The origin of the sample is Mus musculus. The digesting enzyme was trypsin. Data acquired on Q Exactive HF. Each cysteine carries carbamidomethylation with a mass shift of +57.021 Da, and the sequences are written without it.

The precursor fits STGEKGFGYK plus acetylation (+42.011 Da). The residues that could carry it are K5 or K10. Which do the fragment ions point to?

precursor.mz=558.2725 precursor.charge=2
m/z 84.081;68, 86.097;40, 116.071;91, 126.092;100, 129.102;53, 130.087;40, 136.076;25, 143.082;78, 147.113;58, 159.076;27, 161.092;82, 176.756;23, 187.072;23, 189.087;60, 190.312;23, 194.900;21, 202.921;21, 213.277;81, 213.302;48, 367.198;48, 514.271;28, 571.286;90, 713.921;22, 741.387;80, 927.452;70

Site = K5; peptide = STGEK(+42.01)GFGYK. K5, not K10, is consistent with y1 at 147.113, y3 at 367.198 and y5 at 571.286.

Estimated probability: 99%
Assignments: imm. K-NH3 = 84.081, imm. K(ac)-NH3 = 126.092, y1-H2O = 129.102, y1-NH3 = 130.087, imm. Y = 136.076, y1 = 147.113, internal-TG = 159.076, a2 = 161.092, internal-GE = 187.072, b2 = 189.087, y3 = 367.198, y4 = 514.271, y5 = 571.286, y6 = 741.387, y8 = 927.452